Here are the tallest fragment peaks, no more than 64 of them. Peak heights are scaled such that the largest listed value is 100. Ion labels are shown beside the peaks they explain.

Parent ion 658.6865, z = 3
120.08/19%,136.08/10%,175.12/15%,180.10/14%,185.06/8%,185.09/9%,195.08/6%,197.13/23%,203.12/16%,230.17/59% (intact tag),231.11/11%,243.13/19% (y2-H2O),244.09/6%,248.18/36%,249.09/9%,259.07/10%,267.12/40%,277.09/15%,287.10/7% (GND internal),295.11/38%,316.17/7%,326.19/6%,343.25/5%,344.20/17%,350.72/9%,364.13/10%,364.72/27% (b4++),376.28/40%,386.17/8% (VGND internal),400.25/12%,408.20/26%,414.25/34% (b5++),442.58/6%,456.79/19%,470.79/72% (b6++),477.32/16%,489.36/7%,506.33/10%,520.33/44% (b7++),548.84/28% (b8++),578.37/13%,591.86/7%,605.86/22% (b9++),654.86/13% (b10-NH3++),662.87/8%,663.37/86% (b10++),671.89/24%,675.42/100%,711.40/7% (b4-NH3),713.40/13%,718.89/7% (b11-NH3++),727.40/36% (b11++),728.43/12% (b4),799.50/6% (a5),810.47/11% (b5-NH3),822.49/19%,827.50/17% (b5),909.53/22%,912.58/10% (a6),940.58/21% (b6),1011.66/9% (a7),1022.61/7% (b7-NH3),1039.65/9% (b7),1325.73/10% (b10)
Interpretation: [+229.1629]-RVNEVIVGNDQLM[+15.9949]EI
Conf.: firm, 99%
Elemental formula: C81[13C]4H145N22[15N]O28S | Calculated mass: 1973.0455 Da | Share of listed intensity explained: 46% | Bonds covered: 8 of 14 | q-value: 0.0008 | Measured neutral mass: 1973.038 Da

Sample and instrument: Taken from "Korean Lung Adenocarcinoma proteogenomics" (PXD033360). Species: Homo sapiens. The sample: material: lung tissue; clinical group: never-smoker lung adenocarcinoma without EGFR or ALK alteration; extract: tryptic peptides, high-pH reversed-phase fraction, global proteome; fraction: 5. The digestion used trypsin. These are HCD spectra acquired on Q Exactive.